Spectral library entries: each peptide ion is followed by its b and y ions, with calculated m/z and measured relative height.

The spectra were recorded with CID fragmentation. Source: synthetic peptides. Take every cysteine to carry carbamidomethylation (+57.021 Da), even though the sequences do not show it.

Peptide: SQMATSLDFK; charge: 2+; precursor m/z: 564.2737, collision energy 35
(912.450, 999) y8,
(781.409, 470) y7,
(216.098, 370) b2,
(710.372, 290) y6,
(347.138, 160) b3,
(609.324, 140) y5,
(294.181, 110) y2,
(418.175, 110) b4,
(834.366, 90) b8,
(409.208, 70) y3,
(519.223, 70) b5,
(522.292, 50) y4,
(981.435, 40) b9,
(520.758, 30) y9++,
(719.339, 30) b7,
(456.728, 20) y8++,
(606.255, 20) b6

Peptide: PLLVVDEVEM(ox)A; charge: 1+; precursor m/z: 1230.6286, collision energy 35
(1141.581, 999) b10,
(994.546, 470) b9,
(865.503, 430) b8,
(766.435, 270) b7,
(637.392, 240) b6,
(522.365, 90) b5,
(423.297, 60) b4,
(808.339, 60) y7,
(1020.492, 40) y9,
(709.271, 30) y6,
(907.408, 30) y8,
(1133.576, 30) y10,
(366.133, 20) y3,
(465.201, 20) y4

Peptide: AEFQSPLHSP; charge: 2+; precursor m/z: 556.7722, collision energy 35
(456.732, 999) y8++,
(637.330, 819) y6,
(550.298, 390) y5,
(275.653, 370) y5++,
(476.214, 280) b4,
(499.241, 250) b9++,
(912.457, 180) y8,
(997.474, 180) b9,
(348.155, 160) b3,
(521.254, 160) y9++,
(765.389, 160) y7,
(910.442, 150) b8,
(201.087, 140) b2,
(453.246, 120) y4,
(340.162, 90) y3,
(773.383, 70) b7,
(455.725, 60) b8++,
(203.103, 40) y2,
(660.299, 30) b6,
(383.198, 20) y7++,
(563.246, 20) b5

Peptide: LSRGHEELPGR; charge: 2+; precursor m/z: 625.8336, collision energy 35
(809.390, 999) b7,
(442.277, 939) y4,
(922.474, 689) b8,
(894.443, 669) y8,
(571.320, 500) y5,
(680.347, 470) b6,
(329.193, 310) y3,
(447.725, 210) y8++,
(357.224, 160) b3,
(551.305, 150) b5,
(1076.548, 140) b10,
(837.421, 130) y7,
(525.776, 120) y9++,
(569.292, 110) y10++,
(700.362, 110) y6,
(461.741, 70) b8++,
(405.199, 60) b7++,
(419.214, 60) y7++,
(414.246, 40) b4,
(510.267, 40) b9++,
(340.677, 30) b6++,
(538.778, 30) b10++,
(175.119, 20) y1,
(232.140, 20) y2,
(276.156, 20) b5++,
(1019.527, 10) b9

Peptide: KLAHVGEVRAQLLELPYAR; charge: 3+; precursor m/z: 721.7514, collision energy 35
(807.952, 999) y14++,
(857.486, 639) y15++,
(926.015, 500) y16++,
(961.534, 450) y17++,
(714.920, 280) y12++,
(1018.076, 270) y18++,
(619.356, 160) y5,
(772.949, 150) b14++,
(549.351, 130) b5,
(735.415, 120) b7,
(829.491, 110) b15++,
(708.428, 90) b13++,
(506.272, 70) y4,
(665.385, 60) y11++,
(748.399, 60) y6,
(861.483, 60) y7,
(995.068, 60) b18++,
(450.282, 50) b4,
(651.886, 50) b12++,
(779.441, 50) y13++,
(974.567, 50) y8,
(531.314, 40) b10++,
(595.344, 40) b11++,
(313.223, 30) b3,
(587.335, 30) y10++,
(606.372, 30) b6,
(834.483, 30) b8,
(959.549, 30) b17++,
(303.690, 20) b6++,
(495.796, 20) b9++,
(551.816, 20) y9++,
(878.017, 20) b16++,
(1173.663, 20) y10,
(242.186, 10) b2,
(253.640, 10) y4++,
(409.219, 10) y3,
(1102.625, 10) y9

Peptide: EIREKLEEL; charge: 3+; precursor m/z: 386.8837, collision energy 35
(458.759, 999) y7++,
(515.301, 461) y8++,
(380.708, 400) y6++,
(514.275, 369) b8++,
(243.134, 108) b2,
(449.753, 108) b7++,
(132.102, 61) y1,
(328.690, 15) b5++,
(528.278, 15) b4

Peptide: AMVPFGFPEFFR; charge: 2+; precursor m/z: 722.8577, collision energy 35
(572.285, 999) y9++,
(1143.562, 270) y9,
(621.819, 160) y10++,
(695.351, 110) y5,
(750.364, 60) b7,
(899.441, 40) y7,
(302.153, 30) b3,
(842.420, 30) y6,
(603.296, 20) b6,
(546.274, 10) b5